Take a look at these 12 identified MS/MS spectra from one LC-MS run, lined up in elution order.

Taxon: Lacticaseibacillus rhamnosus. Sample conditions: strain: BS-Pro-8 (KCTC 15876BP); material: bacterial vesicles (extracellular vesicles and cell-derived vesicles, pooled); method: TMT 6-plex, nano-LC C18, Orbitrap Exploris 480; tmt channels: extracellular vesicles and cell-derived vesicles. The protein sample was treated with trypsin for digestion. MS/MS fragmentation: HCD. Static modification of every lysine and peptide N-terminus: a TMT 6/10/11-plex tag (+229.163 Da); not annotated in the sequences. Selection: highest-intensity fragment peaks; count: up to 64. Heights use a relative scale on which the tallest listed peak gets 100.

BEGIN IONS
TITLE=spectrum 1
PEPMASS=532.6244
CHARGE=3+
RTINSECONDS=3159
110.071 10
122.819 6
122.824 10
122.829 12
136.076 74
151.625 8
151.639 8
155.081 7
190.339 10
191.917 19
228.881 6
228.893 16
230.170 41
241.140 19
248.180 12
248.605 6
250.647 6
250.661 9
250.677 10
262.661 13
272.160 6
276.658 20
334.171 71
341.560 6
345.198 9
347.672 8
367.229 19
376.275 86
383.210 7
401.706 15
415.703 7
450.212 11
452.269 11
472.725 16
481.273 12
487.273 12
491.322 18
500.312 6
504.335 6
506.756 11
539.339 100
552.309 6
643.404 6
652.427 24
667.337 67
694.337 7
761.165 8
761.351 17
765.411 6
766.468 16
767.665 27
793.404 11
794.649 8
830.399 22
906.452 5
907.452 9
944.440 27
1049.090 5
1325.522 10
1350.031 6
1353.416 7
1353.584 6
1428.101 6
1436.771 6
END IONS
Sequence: HNADYNLYK
Confidence: 0.99
Next best: none in contention
Protein's organism: Lacticaseibacillus rhamnosus | Neutral mass: 1594.851 Da | Order not fixed by the main ion series: none
Peak assignments:
- 539.339: y2
- 376.275: y1
- 136.076: immonium Y
- 334.171: b4++
- 667.337: b4
- 230.170: whole tag
- 944.440: b6
- 652.427: y3
- 830.399: b5
- 276.658: b3++
- 367.229: b1
- 241.140: b2++
- 766.468: y4
- 472.725: b6++
- 481.273: b2
- 110.071: immonium H
- 415.703: b5++
- 552.309: b3

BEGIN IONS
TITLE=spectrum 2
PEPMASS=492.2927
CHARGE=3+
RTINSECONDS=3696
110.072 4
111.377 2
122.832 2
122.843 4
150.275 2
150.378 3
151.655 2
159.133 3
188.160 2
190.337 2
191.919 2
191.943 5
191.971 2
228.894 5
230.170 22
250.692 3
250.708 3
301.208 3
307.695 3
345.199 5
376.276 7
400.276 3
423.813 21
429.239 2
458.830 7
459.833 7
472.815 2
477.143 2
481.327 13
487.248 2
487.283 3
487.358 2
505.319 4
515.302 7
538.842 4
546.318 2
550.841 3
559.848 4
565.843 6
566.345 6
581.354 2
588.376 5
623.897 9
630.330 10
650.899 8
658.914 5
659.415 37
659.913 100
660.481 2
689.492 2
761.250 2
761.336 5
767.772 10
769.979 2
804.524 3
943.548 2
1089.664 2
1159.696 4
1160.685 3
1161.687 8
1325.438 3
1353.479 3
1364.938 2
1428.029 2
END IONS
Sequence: DIRNEIEK
Confidence: 0.90
Next best: none in contention
Protein's organism: Lacticaseibacillus rhamnosus | Neutral mass: 1473.856 Da | Order not fixed by the main ion series: I2-R3, N4-E5
Peak assignments:
- 230.170: whole tag
- 376.276: y1
- 566.345: y7++ 13C
- 565.843: y7++
- 345.199: b1
- 505.319: y2
- 307.695: b3++
- 429.239: b5++

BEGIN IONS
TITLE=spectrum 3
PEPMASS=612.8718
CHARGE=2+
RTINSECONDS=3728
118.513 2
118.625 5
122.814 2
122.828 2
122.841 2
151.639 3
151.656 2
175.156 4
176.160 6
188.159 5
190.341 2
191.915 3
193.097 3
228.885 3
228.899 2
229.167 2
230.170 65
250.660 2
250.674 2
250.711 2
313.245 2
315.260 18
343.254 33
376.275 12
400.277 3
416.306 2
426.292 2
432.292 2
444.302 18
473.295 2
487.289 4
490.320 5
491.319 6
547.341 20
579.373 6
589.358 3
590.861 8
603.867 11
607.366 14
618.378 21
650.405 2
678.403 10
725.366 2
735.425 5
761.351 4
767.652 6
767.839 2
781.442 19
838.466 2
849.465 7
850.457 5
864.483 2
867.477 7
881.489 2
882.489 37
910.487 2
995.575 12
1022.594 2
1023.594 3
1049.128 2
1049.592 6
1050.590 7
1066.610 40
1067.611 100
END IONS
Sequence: LTYAGNK
Confidence: 0.99
Next best: none in contention
Neutral mass: 1223.729 Da | Order not fixed by the main ion series: none
Peak assignments:
- 230.170: whole tag
- 882.489: y6
- 343.254: b1
- 618.378: y4
- 547.341: y3
- 781.442: y5
- 444.302: b2
- 315.260: a1
- 607.366: b3
- 376.275: y1
- 603.867: precursor-H2O++
- 678.403: b4
- 849.465: b6
- 579.373: a3
- 490.320: y2
- 735.425: b5
- 589.358: b3-H2O
- 416.306: a2
- 426.292: b2-H2O
- 650.405: a4
- 473.295: y2-NH3
- 864.483: y6-H2O

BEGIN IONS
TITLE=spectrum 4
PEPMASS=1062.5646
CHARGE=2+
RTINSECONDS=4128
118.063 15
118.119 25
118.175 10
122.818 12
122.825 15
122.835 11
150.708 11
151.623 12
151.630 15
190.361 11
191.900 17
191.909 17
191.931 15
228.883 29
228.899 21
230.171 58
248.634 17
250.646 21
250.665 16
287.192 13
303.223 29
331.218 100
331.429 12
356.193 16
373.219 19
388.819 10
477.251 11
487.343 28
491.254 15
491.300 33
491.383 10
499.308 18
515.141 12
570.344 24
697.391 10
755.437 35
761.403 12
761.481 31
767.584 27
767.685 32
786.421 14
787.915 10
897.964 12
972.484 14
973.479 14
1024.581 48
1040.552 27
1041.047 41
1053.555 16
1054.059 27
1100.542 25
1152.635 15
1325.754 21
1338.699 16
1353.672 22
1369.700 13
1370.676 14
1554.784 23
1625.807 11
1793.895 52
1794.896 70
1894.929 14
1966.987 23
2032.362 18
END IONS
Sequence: TPAASEGEQPATPATLPTR
Confidence: 0.90
Next best: none in contention
Protein's organism: Lacticaseibacillus rhamnosus | Neutral mass: 2123.115 Da | Order not fixed by the main ion series: P2-A3, S5-E6, G7-E8, P10-T12, P13-L16, P17-R19
Peak assignments:
- 331.218: b1
- 1794.896: y18 13C
- 230.171: whole tag
- 1793.895: y18
- 1024.581: y10
- 755.437: y7
- 303.223: a1
- 1054.059: precursor-NH3++
- 1100.542: b9
- 570.344: b4
- 1554.784: y15
- 373.219: y3
- 499.308: b3
- 1338.699: y13
- 1053.555: precursor-H2O++
- 356.193: y3-NH3
- 1152.635: y11
- 973.479: b8 13C
- 786.421: b6
- 972.484: b8
- 1625.807: y16

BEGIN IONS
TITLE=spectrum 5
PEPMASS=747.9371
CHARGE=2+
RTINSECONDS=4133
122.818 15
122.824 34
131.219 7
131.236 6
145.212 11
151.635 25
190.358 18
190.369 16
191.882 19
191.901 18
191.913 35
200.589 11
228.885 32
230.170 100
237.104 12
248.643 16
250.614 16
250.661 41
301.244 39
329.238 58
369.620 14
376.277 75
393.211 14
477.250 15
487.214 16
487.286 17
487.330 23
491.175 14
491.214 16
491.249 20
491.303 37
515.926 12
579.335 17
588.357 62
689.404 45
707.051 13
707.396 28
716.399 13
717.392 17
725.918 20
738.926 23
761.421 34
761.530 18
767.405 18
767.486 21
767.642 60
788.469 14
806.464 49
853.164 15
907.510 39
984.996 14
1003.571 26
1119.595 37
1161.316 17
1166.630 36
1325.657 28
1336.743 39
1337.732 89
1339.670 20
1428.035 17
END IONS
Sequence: VYSQVTPDK
Confidence: 0.99
Next best: none in contention
Protein's organism: Lacticaseibacillus rhamnosus | Neutral mass: 1493.860 Da | Order not fixed by the main ion series: none
Peak assignments:
- 230.170: whole tag
- 376.277: y1
- 588.357: y3
- 329.238: b1
- 806.464: b5
- 689.404: y4
- 907.510: b6
- 301.244: a1
- 1119.595: b8
- 491.303: y2
- 1166.630: y8
- 707.396: b4
- 1003.571: y7
- 738.926: precursor-H2O++
- 579.335: b3
- 788.469: y5

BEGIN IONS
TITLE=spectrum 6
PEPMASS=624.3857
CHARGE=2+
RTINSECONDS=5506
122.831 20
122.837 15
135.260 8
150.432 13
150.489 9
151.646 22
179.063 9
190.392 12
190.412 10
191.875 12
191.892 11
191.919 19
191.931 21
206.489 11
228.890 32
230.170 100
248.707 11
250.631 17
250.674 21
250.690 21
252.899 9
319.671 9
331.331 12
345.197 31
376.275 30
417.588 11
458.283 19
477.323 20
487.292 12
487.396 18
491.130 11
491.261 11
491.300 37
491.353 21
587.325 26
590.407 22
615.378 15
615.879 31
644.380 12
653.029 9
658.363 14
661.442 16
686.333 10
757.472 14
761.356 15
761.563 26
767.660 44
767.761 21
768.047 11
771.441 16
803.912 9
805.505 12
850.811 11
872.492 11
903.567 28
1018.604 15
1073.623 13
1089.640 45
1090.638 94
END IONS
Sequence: DLEALTK
Confidence: 0.99
Next best: none in contention
Protein's organism: Lacticaseibacillus rhamnosus | Neutral mass: 1246.757 Da | Order not fixed by the main ion series: none
Peak assignments:
- 230.170: whole tag
- 615.879: precursor-NH3++
- 345.197: b1
- 376.275: y1
- 903.567: y6
- 587.325: b3
- 590.407: y3
- 477.323: y2
- 458.283: b2
- 771.441: b5
- 661.442: y4
- 615.378: precursor-H2O++
- 658.363: b4
- 872.492: b6

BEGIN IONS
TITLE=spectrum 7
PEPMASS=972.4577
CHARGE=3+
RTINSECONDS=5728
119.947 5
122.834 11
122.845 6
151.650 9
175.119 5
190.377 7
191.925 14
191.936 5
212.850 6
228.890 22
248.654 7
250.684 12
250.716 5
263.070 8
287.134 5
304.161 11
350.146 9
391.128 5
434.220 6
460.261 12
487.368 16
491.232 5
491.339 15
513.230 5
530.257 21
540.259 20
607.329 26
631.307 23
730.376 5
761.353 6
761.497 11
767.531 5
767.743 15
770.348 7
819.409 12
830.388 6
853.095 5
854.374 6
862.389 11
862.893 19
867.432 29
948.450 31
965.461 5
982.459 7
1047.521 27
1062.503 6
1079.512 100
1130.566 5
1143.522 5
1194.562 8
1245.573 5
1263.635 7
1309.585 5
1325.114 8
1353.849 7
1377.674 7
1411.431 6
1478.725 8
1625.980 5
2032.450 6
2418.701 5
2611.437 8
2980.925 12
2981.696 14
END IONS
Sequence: TEFPDEVM(+15.99)DQTNAIPDHVTPEER
Confidence: 0.99
Next best: none in contention
Protein's organism: Lacticaseibacillus rhamnosus | Neutral mass: 2914.351 Da | Order not fixed by the main ion series: P4-D5, A13-I14, P20-E21
Peak assignments:
- 1079.512: y9
- 948.450: b6
- 867.432: y7
- 1047.521: b7
- 607.329: b3
- 631.307: y5
- 530.257: y4
- 540.259: y9++
- 460.261: b2
- 819.409: b5
- 862.389: y22+++
- 304.161: y2
- 350.146: internal PDH
- 263.070: internal M(+15.99)D
- 1478.725: y13
- 1194.562: b8
- 1377.674: y12
- 982.459: y8
- 770.348: y20+++
- 1263.635: y11
- 434.220: y7++
- 287.134: y2-NH3
- 1309.585: b9
- 391.128: internal M(+15.99)DQ
- 513.230: y4-NH3
- 730.376: y6
- 175.119: y1

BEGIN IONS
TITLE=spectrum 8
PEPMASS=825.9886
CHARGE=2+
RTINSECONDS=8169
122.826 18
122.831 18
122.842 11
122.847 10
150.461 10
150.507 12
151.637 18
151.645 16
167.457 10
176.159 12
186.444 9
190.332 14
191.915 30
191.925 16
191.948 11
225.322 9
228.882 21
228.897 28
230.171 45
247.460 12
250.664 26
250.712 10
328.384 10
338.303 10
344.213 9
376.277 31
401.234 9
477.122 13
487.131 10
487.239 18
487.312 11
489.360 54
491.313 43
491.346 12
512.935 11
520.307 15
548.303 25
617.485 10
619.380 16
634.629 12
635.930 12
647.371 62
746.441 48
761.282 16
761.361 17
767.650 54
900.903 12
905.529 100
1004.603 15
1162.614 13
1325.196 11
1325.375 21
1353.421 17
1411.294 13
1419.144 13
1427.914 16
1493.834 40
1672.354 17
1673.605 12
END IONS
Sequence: NGFVVPFGDIK
Confidence: 0.99
Next best: none in contention
Neutral mass: 1649.963 Da | Order not fixed by the main ion series: P6-D9
Peak assignments:
- 905.529: y6
- 647.371: b4
- 489.360: y2
- 746.441: b5
- 230.171: whole tag
- 376.277: y1
- 548.303: b3
- 619.380: a4
- 1004.603: y7
- 520.307: a3
- 1162.614: b9
- 344.213: b1
- 401.234: b2

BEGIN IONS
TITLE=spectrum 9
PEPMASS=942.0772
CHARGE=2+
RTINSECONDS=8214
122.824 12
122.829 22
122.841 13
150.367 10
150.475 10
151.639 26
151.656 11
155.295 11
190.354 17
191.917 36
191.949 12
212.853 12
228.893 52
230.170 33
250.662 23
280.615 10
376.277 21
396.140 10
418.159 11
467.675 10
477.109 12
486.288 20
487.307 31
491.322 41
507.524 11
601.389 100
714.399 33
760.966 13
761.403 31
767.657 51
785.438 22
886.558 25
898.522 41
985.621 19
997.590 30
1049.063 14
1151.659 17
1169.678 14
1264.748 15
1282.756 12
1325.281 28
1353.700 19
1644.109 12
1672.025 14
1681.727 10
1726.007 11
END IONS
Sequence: AANLDALVATLPQK
Confidence: 0.99
Next best: none in contention
Neutral mass: 1882.140 Da | Order not fixed by the main ion series: A1-N3, L4-D5, A9-T10, P12-Q13
Peak assignments:
- 601.389: y3
- 898.522: b7
- 230.170: whole tag
- 714.399: b5
- 487.307: y2-NH3
- 997.590: b8
- 886.558: y6
- 785.438: b6
- 376.277: y1
- 486.288: b3
- 985.621: y7
- 1151.659: b10-H2O
- 1264.748: b11-H2O
- 1169.678: b10
- 1282.756: b11

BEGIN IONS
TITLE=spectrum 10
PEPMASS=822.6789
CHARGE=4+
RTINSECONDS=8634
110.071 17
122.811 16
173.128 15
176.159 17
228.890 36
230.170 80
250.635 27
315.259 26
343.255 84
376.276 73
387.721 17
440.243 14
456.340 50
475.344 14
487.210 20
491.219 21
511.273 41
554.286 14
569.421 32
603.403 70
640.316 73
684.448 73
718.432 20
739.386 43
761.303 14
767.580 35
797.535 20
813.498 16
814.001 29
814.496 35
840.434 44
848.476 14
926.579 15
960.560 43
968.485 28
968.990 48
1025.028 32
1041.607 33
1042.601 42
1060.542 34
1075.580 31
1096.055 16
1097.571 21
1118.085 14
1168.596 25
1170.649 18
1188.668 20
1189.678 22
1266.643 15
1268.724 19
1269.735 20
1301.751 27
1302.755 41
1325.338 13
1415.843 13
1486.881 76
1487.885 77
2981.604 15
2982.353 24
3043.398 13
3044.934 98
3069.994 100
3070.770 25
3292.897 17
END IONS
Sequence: YLGTQSSSAVELFDHAIAASGLTVEGAHAR
Confidence: 0.85
Next best: anything else (0.15)
Neutral mass: 3286.686 Da | Order not fixed by the main ion series: Y1-S8, A9-A16, S20-L22, G26-R30
Peak assignments:
- 230.170: whole tag
- 640.316: y6
- 968.990: b16++ 13C
- 840.434: y8
- 739.386: y7
- 511.273: y5
- 1060.542: b18++
- 1025.028: b17++
- 968.485: b16++
- 1168.596: y12
- 1097.571: y11
- 110.071: immonium H
- 1096.055: b19++
- 1266.643: b23-NH3++
- 1118.085: y22++

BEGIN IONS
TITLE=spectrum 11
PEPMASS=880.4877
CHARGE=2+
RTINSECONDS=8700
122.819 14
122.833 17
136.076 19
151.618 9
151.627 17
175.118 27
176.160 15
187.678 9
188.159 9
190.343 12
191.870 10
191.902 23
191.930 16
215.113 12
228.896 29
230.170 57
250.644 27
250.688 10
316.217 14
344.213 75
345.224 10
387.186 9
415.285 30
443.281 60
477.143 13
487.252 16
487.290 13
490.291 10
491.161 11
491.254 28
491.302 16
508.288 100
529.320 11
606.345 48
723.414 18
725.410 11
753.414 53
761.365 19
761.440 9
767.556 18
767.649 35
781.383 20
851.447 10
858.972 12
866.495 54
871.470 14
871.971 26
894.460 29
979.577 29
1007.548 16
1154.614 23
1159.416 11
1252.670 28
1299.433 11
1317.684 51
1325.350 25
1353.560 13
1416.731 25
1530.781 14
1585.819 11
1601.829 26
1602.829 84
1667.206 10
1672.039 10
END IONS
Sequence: NVYFLLGTDYLGR
Confidence: 0.99
Next best: none in contention
Neutral mass: 1758.961 Da | Order not fixed by the main ion series: G7-D9, L11-G12
Peak assignments:
- 508.288: y4
- 344.213: b1
- 443.281: b2
- 230.170: whole tag
- 866.495: b5
- 753.414: b4
- 1317.684: y11
- 606.345: b3
- 415.285: a2
- 894.460: y8
- 979.577: b6
- 491.254: y4-NH3
- 1252.670: b9
- 175.118: y1
- 871.971: precursor-NH3++
- 1416.731: y12
- 1154.614: y10
- 781.383: y7
- 136.076: immonium Y
- 1007.548: y9
- 871.470: precursor-H2O++
- 316.217: a1
- 215.113: y2-NH3
- 1585.819: b12
- 345.224: y3
- 387.186: internal LGTD

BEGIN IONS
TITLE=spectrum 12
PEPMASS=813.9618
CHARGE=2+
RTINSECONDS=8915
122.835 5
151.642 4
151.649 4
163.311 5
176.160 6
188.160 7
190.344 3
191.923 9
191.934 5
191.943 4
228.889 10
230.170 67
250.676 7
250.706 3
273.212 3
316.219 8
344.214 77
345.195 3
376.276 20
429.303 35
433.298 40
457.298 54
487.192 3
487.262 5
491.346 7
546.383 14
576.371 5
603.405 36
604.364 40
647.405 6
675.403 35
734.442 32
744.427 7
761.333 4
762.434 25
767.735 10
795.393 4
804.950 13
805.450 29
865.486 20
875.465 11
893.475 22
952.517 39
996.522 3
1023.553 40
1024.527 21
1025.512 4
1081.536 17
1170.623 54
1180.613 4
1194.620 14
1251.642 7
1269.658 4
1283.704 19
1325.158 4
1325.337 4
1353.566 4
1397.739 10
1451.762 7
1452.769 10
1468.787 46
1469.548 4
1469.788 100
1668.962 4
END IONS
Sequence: NIFASMMGLGK
Confidence: 0.99
Next best: none in contention
Protein's organism: Lacticaseibacillus rhamnosus | Neutral mass: 1625.909 Da | Order not fixed by the main ion series: none
Peak assignments:
- 344.214: b1
- 230.170: whole tag
- 457.298: b2
- 1170.623: y9
- 604.364: b3
- 1023.553: y8
- 433.298: y2
- 952.517: y7
- 603.405: y4
- 429.303: a2
- 675.403: b4
- 734.442: y5
- 805.450: precursor-NH3++
- 762.434: b5
- 893.475: b6
- 865.486: y6
- 376.276: y1
- 1283.704: y10
- 1081.536: b8
- 546.383: y3
- 1194.620: b9
- 804.950: precursor-H2O++
- 875.465: b6-H2O
- 316.219: a1
- 1251.642: b10
- 744.427: b5-H2O
- 647.405: a4
- 576.371: a3